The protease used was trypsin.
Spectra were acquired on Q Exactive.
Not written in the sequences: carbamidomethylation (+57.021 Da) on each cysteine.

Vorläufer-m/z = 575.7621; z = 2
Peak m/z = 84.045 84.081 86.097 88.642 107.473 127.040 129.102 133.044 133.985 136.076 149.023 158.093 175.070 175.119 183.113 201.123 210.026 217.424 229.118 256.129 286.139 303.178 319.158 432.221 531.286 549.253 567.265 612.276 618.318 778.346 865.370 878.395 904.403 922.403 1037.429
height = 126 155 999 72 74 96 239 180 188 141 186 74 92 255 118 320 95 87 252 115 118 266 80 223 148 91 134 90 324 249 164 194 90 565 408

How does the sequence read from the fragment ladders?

In neutral form, the 2+ precursor at m/z 575.7621 has a mass of 1149.510 Da.

Here is the y series, read from the C-terminus and starting from water plus a proton (19.018):
y1 175.119: +156.101 = R
y2 303.178: +128.059 = Q
y3 432.221: +129.043 = E
y4 531.286: +99.065 = V
y5 618.318: +87.032 = S
y6 778.346: +160.028 = C(+57.02)
y7 865.370: +87.024 = S
y8 922.403: +57.033 = G
y9 1037.429: +115.026 = D
Step from the last y ion to MH+: 113.09 = L/I

b ladder (N-terminus first), start = proton (1.007):
b2 229.118: +228.111 = tentatively D + L/I, or E + V, or M + P, order unknown
b3 286.139: +57.021 = G

Matched to LDGSCSVEQR, 1149.508 Da calc. Note that the steps do not separate L from I.

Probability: 99%
Labelled peaks: 86.097 (immonium L/I) | 922.403 (y8) | 1037.429 (y9) | 618.318 (y5) | 201.123 (a2) | 303.178 (y2) | 175.119 (y1) | 229.118 (b2) | 778.346 (y6) | 432.221 (y3) | 133.044 (immonium C(cam)) | 865.370 (y7) | 531.286 (y4) | 84.045 (immonium E-H2O) | 286.139 (b3) | 904.403 (y8-H2O) | 158.093 (y1-NH3)